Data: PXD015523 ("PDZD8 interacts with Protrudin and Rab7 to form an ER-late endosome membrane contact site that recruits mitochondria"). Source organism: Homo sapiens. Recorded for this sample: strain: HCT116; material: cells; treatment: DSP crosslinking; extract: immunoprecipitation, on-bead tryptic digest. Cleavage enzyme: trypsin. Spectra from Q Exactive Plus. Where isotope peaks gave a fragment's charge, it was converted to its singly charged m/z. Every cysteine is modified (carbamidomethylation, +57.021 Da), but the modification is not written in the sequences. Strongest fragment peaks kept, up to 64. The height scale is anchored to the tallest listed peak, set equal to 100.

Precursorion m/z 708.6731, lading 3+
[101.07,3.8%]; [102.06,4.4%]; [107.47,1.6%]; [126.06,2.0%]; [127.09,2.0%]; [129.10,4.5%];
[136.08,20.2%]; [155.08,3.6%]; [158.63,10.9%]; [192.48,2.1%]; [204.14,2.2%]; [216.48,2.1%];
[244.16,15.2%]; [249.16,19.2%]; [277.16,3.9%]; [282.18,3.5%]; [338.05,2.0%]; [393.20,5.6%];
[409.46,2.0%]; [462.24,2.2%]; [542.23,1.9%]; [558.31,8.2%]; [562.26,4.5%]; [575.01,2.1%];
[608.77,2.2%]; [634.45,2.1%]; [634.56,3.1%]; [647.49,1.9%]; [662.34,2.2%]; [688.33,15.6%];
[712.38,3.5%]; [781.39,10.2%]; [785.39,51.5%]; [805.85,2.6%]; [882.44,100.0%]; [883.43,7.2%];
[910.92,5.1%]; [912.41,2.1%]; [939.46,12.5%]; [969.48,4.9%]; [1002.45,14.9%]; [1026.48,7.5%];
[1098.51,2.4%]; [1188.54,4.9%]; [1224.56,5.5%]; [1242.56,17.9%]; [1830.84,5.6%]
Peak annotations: y(2)+ = 244.16, y(6)+ = 688.33, y(7)+ = 785.39, y(7)++ = 393.20, y(8)+ = 882.44, y(9)+ = 939.46, y(10)+ = 1026.48, b(2)+ = 277.16, b(4)+ = 462.24, b(6)+ = 712.38, b(8)+ = 969.48, b(9)+ = 1098.51, b(11)+ = 1242.56, y(1)-H2O+ = 129.10, y(17)-NH3+ = 1830.84, b(11)-H2O+ = 1224.56, a(2)+ = 249.16, int. GP-CO = 127.09, int. GP = 155.08, int. PPESM = 542.23, Q immonium = 101.07, E immonium = 102.06, Y immonium = 136.08
Peptide call: LYQGHLQEESGPPPESMPK
Estimated confidence: 0.99
Calculated mass: 2122.9994 Da
Taxon: Homo sapiens
Observed mass: 2122.997 Da
Order not shown by the fragments: L1-Y2, Q3-G4, H5-L6, Q7-E8, P14-M17, P18-K19